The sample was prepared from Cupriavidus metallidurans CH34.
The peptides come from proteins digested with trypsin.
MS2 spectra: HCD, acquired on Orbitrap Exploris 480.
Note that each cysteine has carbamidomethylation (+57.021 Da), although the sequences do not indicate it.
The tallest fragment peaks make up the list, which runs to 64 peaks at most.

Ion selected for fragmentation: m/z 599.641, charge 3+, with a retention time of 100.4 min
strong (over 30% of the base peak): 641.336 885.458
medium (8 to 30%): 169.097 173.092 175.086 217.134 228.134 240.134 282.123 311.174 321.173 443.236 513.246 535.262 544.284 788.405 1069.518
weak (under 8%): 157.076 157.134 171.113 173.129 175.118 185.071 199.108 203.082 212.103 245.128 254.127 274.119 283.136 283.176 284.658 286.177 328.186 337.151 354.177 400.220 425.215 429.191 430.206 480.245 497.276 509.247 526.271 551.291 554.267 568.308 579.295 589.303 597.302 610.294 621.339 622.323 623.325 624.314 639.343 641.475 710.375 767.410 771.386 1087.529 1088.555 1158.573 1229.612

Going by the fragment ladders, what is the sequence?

With a charge of 3+, the precursor at m/z 599.641 amounts to 1795.901 Da as a neutral molecule.

Reading from the C-terminal end, the y series starts at water plus a proton (19.018):
y? 443.236: +424.218 = residues not identified by this step
y? 544.284: +101.048 = T
y? 641.336: +97.052 = P
y? 788.405: +147.069 = F
y? 885.458: +97.053 = P
y? 1087.529: +202.071 = maybe A + M, or D + S; order not shown
y? 1158.573: +71.044 = A
y? 1229.612: +71.039 = A
From the final y ion to the whole peptide (MH+): 567.30 = residues not identified by this step

The b series is read from the N-terminus and starts from a proton (1.007):
b2 173.092: +172.085 = maybe A + T; order not shown
b3 286.177: +113.085 = L/I
b4 400.220: +114.043 = N
b5 497.276: +97.056 = P
b6 568.308: +71.032 = A
b7 639.343: +71.035 = A
b8 710.375: +71.032 = A

So far the sequence reads <172.085>LNPAAA<202.071>PFPT<424.218>, with masses in place of the unread parts. Leu and Ile weigh the same, so both are written L.

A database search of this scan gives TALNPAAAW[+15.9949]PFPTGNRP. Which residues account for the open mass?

Gap 172.085 -> TA (172.085)
Gap 202.071 -> W[+15.9949] (202.074)
Gap 424.218 -> GNRP (424.218)
Its calculated mass is 1795.901 Da, and the precursor gives 1795.901.

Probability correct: 90%
Explained peaks: {"int(PA)": 169.10, "int(PT-CO)": 171.11, "b2": 173.09, "int(PT)": 199.11, "int(NP)": 212.10, "int(PF-CO)": 217.13, "int(LN)": 228.13, "int(PAA)": 240.13, "int(PF)": 245.13, "int(AW[+15.9949])": 274.12, "b3": 286.18, "int(PAAA)": 311.17, "y6 2+": 321.17, "int(NPAA)": 354.18, "b4": 400.22, "y4": 443.24, "b5-NH3": 480.25, "b5": 497.28, "int(PAAAW[+15.9949])": 513.25, "y5-H2O": 526.27, "y9-H2O 2+": 535.26, "y5": 544.28, "b6-NH3": 551.29, "b6": 568.31, "int(PAAAW[+15.9949]P)": 610.29, "b7-H2O": 621.34, "b7-NH3": 622.32, "y6-H2O": 623.33, "y6-NH3": 624.31, "b7": 639.34, "y6": 641.34, "b8": 710.38, "y7-NH3": 771.39, "y7": 788.41, "y8": 885.46, "y9-H2O": 1069.52, "y9": 1087.53, "y10": 1158.57, "y11": 1229.61}